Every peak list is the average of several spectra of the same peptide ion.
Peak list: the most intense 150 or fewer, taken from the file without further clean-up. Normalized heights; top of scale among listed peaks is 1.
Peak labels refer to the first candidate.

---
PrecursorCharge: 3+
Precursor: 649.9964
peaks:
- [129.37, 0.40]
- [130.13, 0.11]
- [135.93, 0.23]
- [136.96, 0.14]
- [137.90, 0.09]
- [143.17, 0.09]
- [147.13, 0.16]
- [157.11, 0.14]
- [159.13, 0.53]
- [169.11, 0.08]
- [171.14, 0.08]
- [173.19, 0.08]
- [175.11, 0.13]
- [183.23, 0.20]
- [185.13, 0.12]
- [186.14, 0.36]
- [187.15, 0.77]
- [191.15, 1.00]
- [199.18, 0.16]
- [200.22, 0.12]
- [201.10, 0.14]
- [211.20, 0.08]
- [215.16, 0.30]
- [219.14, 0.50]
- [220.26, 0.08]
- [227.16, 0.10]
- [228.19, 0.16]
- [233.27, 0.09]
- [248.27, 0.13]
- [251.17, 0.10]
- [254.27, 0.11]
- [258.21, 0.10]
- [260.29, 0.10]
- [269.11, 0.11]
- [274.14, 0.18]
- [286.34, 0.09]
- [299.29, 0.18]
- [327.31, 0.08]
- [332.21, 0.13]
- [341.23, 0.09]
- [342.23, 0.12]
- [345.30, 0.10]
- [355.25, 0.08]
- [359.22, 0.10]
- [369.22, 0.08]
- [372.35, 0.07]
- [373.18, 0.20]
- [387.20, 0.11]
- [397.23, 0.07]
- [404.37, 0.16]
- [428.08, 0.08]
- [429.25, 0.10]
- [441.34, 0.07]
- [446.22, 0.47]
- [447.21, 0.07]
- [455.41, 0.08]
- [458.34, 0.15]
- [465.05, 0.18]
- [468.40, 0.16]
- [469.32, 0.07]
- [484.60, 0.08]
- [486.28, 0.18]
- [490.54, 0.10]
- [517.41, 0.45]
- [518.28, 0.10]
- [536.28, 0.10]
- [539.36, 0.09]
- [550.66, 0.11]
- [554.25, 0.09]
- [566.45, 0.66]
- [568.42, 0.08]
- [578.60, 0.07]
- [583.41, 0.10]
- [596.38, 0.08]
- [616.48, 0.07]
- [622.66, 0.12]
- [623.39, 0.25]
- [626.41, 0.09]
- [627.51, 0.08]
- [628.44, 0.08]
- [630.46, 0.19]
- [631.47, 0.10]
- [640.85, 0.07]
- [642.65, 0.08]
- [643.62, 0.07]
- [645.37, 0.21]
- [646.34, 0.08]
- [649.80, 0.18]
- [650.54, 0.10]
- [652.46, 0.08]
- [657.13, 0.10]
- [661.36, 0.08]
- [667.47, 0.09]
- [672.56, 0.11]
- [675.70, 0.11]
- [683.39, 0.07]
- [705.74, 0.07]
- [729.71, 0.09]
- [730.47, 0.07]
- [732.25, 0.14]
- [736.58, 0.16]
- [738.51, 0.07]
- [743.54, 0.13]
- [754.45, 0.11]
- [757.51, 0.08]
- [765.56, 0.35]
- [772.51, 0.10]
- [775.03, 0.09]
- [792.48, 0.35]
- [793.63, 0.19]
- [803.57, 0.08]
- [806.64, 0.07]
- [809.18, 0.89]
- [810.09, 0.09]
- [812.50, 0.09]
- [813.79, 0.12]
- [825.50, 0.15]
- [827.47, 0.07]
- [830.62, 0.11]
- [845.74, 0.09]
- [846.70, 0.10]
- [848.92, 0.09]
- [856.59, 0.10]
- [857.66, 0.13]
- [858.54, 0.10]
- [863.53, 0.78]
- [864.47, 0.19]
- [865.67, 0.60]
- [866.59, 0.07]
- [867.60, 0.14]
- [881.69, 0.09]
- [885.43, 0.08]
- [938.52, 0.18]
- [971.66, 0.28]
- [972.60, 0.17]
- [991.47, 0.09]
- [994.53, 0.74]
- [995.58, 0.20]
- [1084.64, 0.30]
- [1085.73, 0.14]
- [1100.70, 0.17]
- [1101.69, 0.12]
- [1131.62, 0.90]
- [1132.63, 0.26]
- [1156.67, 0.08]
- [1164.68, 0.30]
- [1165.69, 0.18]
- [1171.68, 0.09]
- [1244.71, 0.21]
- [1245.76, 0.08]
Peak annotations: 175.11 [y1], 446.22 [y4], 517.41 [y5], 645.37 [y6], 792.48 [y7], 863.53 [y8], 994.53 [y9], 1131.62 [y10], 566.45 [y10^2+], 1244.71 [y11], 672.56 [y12^2+], 765.56 [y14^2+], 809.18 [y15^2+], 865.67 [y16^2+], 219.14 [b2], 1156.67 [b11], 652.46 [b12^2+], 429.25 [y4-NH3], 191.15 [a2], 332.21 [b3 or y3-NH3], 447.21 [y4 isotope], 518.28 [y5 isotope], 646.34 [y6 isotope], 793.63 [y7 isotope], 864.47 [y8 isotope], 995.58 [y9 isotope], 1132.63 [y10 isotope], 1245.76 [y11 isotope]
Possible sequences:
#1 AFLSADVIHMAFQAPSSR: very high, 99%
PTMs: none
Share of listed intensity explained: 38%

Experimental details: organism=Zea mays. The experiment used HCD for fragmentation. The fragment scans are low resolution (about ±0.5 m/z).